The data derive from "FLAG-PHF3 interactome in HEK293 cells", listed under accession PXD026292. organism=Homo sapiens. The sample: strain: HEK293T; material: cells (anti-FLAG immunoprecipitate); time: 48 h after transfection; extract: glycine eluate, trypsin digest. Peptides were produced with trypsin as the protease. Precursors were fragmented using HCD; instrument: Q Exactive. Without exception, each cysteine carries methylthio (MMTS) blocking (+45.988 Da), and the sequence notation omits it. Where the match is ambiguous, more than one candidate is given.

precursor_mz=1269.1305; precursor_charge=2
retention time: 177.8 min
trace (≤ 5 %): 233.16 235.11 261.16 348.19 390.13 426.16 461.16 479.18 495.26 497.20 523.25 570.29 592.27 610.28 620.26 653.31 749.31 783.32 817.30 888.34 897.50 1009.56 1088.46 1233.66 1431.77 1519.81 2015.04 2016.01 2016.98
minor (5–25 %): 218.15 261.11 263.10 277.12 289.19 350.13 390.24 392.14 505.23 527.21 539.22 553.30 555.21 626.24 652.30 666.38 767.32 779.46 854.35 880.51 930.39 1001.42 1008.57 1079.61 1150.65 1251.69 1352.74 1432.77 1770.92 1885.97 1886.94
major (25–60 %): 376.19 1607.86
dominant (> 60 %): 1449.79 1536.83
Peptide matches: {"FDIFEDYASPTTAAQTLLYTAAK": 0.99}
Error: +3.6 ppm; Matched intensity: 83%; Bond coverage: 20 of 22; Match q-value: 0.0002; Protein match: Importin-8 (IPO8, O15397); Neutral mass: 2536.246 Da; Order taken from the database: F1-D2, A22-K23
What each peak is: y2+ (218.15), IF-CO internal (233.16), a2+ (235.11), IF internal (261.16), b2+ (263.10), FE internal (277.12), y3+ (289.19), a3+ (348.19), DYA internal (350.13), b3+ (376.19), y4+ (390.24), FED internal (392.14), EDYA internal (479.18), a4+ (495.26), DIFE internal (505.23), b4+ (523.25), y5+ (553.30), FEDY internal (555.21), PTTAAQ internal (570.29), b5+ (652.30), y6+ (666.38), b6-H2O+ (749.31), b6+ (767.32), y7+ (779.46), y8+ (880.51), b7+ (930.39), b8+ (1001.42), y9+ (1008.57), y10+ (1079.61), b9+ (1088.46), y11+ (1150.65), y12+ (1251.69), y13+ (1352.74), y14-H2O+ (1431.77), y14-NH3+ (1432.77), y14+ (1449.79), y15+ (1536.83), y16+ (1607.86), y17+ (1770.92)